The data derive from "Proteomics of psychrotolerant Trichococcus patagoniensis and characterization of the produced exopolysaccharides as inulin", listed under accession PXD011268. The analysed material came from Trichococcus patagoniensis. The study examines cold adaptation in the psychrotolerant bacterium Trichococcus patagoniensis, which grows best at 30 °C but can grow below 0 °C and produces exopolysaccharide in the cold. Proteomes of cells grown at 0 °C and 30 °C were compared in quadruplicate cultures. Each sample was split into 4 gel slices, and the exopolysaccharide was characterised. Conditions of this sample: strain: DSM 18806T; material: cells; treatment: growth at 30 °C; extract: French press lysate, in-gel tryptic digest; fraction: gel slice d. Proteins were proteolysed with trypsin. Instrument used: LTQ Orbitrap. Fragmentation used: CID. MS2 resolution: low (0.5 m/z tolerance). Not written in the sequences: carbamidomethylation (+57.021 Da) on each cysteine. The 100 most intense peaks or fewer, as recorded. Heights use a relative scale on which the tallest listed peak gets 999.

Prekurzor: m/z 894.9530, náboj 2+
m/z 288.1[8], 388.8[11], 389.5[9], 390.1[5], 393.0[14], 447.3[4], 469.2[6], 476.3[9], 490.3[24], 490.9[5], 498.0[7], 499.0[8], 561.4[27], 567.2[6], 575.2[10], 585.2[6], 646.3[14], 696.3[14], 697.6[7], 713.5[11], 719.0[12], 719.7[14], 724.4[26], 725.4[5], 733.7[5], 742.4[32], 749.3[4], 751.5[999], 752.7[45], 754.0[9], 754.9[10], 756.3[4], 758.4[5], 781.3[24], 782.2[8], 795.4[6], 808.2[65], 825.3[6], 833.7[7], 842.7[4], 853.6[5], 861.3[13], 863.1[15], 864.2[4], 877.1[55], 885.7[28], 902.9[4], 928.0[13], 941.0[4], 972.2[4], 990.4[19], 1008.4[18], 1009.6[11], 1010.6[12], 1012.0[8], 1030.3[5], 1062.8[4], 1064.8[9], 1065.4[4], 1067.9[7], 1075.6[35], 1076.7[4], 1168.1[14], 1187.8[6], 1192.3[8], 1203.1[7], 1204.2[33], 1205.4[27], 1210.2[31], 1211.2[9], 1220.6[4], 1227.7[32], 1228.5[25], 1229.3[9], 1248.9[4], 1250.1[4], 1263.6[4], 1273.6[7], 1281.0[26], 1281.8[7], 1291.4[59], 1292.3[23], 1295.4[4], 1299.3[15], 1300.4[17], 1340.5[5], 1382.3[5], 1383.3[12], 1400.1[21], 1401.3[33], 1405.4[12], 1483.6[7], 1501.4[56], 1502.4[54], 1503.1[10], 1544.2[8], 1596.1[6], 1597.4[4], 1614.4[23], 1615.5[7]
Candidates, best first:
1) SSIPLSEM(ox)FGYATTLR, 99%
Mods: oxidation on M8 | Chemical formula: C79H125N19O26S | Calculated monoisotopic mass: 1787.8764 Da | Precursor mass error: +8.4 ppm | Matched intensity: 55% | Backbone bonds with an ion: 7 of 15 | Protein match: Elongation factor G (fusA, A0A2T5IP98) | Residues the ladder does not order: S1-I3, P4-L5, S6-E7, M8-F9, T13-R16
What each peak is:
- 490.3: y4+
- 561.4: y5+
- 724.4: y6+
- 725.4: y6+ isotope
- 742.4: y13-H2O++
- 751.5: y13++
- 781.3: y7+
- 782.2: y7+ isotope
- 885.7: p-H2O++
- 1075.6: y9+
- 1076.7: y9+ isotope
- 1210.2: b11-H2O+
- 1211.2: b11-H2O+ isotope
- 1291.4: y11+
- 1292.3: y11+ isotope